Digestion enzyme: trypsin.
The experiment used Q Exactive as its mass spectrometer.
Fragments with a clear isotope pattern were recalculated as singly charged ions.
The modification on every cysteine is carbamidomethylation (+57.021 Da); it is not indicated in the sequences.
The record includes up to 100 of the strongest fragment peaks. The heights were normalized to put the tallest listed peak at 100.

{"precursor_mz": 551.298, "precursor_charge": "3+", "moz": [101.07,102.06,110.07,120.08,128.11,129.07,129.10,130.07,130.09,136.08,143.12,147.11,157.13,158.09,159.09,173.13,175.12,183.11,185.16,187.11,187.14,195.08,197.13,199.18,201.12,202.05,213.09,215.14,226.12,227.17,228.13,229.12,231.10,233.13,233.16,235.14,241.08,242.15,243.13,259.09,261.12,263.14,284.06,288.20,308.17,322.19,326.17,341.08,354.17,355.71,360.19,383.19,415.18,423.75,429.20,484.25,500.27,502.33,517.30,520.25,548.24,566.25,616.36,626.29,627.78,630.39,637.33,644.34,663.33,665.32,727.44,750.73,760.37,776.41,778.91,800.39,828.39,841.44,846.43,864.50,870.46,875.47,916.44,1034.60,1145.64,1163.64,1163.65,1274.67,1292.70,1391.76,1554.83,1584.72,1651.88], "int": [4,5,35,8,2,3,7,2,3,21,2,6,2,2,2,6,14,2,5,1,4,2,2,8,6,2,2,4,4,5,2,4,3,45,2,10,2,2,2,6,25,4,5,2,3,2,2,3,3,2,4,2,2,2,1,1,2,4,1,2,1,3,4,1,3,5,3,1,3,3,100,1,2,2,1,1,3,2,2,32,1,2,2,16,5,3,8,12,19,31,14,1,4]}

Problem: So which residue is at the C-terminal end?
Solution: The residue is arginine (R).

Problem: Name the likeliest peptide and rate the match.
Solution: PYVEEGLHPQTIIR (near certain)

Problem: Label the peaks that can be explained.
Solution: y1 at 175.12 | y2 at 288.20 | y4 at 502.33 | y5 at 630.39 | y6 at 727.44 | y7 at 864.50 | y9 at 1034.60 | y10 at 1163.65 | y11 at 1292.70 | y12 at 1391.76 | y13 at 1554.83 | b2 at 261.12 | b3 at 360.19 | y1-NH3 at 158.09 | y6-NH3²⁺ at 355.71 | y7-H2O²⁺ at 423.75 | y10-H2O at 1145.64 | y11-H2O at 1274.67 | a2 at 233.13 | prec at 1651.88 | int. TI-CO at 187.14 | int. TI-H2O at 197.13 | int. II-CO at 199.18 | int. VE-CO at 201.12 | int. TI at 215.14 | int. PQ at 226.12 | int. II at 227.17 | int. VE at 229.12 | int. EE-CO at 231.10 | int. YV-CO at 235.14 | int. EE-H2O at 241.08 | int. EE at 259.09 | int. YV at 263.14 | int. GLH at 308.17 | int. VEEG at 415.18 | int. EEGL at 429.20 | Q immonium at 101.07 | E immonium at 102.06 | H immonium at 110.07 | Y immonium at 136.08